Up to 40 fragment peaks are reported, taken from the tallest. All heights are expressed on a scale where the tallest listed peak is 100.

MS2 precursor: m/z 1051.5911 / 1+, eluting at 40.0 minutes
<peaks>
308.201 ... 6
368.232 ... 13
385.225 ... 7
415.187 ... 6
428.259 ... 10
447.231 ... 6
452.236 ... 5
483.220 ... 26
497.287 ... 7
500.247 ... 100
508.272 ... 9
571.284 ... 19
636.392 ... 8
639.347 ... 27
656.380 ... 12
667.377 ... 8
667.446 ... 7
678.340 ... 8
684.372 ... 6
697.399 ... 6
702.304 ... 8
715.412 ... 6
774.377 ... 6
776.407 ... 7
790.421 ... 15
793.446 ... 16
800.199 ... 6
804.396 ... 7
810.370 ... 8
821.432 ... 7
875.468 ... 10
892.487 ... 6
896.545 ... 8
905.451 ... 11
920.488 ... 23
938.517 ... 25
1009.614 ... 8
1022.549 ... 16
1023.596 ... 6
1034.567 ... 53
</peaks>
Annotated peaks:
368.232 → y(3)
385.225 → b(3)
415.187 → internal-LDDA
483.220 → b(4)-NH3
500.247 → b(4)
571.284 → b(5)
656.380 → a(6)
667.377 → y(6)
684.372 → b(6)
793.446 → a(7)
804.396 → b(7)-NH3
821.432 → b(7)
920.488 → b(8)
1034.567 → parent-NH3
Proposed peptide: RLDDAIHVL, 99%
Elemental formula: C46H78N14O14
Monoisotopic mass: 1050.5822 Da
Precursor mass error: +1.6 ppm
Bonds covered: 6 of 8
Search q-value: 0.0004
Precursor neutral mass: 1050.584 Da
Order not fixed by the main ion series: R1-D3

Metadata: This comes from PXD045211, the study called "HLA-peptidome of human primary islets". This sample is of Homo sapiens origin. Enzyme: none (no digestion step). Recorded on timsTOF SCP.